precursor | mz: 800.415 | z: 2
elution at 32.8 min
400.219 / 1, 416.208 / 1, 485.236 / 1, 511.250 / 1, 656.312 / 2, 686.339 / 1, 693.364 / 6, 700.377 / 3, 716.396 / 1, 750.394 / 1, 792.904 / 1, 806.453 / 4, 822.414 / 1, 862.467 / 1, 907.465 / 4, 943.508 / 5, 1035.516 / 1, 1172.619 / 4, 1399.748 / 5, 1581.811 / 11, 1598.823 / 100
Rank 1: EAGGITQHIGAYQVR 0.90
Chemical formula: C69H110N22O22
Calculated monoisotopic mass: 1598.8165 Da
Intensity explained: 22%
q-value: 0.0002
Precursor neutral mass: 1598.815 Da
Explained peaks:
400.219 / 1 <internal-GITQ>, 416.208 / 1 <?>, 485.236 / 1 <?>, 511.250 / 1 <b6-18>, 656.312 / 2 <?>, 686.339 / 1 <?>, 693.364 / 6 <y6>, 700.377 / 3 <y13(2+)>, 716.396 / 1 <?>, 750.394 / 1 <?>, 792.904 / 1 <?>, 806.453 / 4 <y7>, 822.414 / 1 <?>, 862.467 / 1 <?>, 907.465 / 4 <b9>, 943.508 / 5 <y8>, 1035.516 / 1 <b11>, 1172.619 / 4 <y10>, 1399.748 / 5 <y13>, 1581.811 / 11 <?>, 1598.823 / 100 <?>

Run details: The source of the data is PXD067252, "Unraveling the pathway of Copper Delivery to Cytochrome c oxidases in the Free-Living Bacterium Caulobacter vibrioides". Organism: Caulobacter vibrioides NA1000. Conditions of this sample: strain: NA1000; material: whole cells. Proteins were proteolysed with trypsin. Instrument of acquisition: timsTOF Pro.